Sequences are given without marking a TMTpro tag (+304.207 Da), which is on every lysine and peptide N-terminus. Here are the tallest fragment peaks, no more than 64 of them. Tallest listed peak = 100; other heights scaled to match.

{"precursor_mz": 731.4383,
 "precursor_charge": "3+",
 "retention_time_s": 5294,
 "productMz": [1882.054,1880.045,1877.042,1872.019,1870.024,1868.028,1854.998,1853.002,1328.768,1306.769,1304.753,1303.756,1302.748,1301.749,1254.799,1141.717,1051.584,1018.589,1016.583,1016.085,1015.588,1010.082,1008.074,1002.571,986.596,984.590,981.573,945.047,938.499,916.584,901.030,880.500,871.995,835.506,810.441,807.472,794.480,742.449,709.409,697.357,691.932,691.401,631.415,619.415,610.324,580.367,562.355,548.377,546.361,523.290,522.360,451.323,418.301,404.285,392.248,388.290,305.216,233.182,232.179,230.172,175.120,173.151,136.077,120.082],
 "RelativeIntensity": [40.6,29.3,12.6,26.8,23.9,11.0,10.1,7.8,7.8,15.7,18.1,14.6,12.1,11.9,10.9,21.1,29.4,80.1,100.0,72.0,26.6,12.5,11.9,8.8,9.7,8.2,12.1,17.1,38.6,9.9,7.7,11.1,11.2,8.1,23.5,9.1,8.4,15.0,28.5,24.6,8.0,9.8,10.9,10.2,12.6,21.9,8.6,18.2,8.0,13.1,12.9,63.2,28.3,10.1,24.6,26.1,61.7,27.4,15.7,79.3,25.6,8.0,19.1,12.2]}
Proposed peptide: SMSSLQIKEEK (confidence 99%)
PTMs: only the fixed ones
Intensity explained: 31%
Bond coverage: 10 of 10
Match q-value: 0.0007
Source protein: ATP-dependent RNA helicase DDX19A (Ddx19a, Q61655)
Position in protein: 19-29
Observed mass: 2191.293 Da
What each peak is: 451.323 y1 | 580.367 y2 | 709.409 y3 | 1141.717 y4 | 1254.799 y5 | 691.932 y6++ | 835.506 y9++ | 901.030 y10++ | 392.248 b1 | 523.290 b2 | 610.324 b3 | 697.357 b4 | 810.441 b5 | 938.499 b6 | 1051.584 b7 | 742.449 b8++ | 562.355 y2-H2O | 691.401 y3-H2O | 305.216 cleaved tag

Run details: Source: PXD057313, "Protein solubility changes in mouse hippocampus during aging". In terms of species, the sample is from Mus musculus. Experimental condition: run type: fraction series; material: hippocampus; fraction: 8. Proteins were proteolysed with trypsin. Acquisition: HCD on Orbitrap Exploris 480.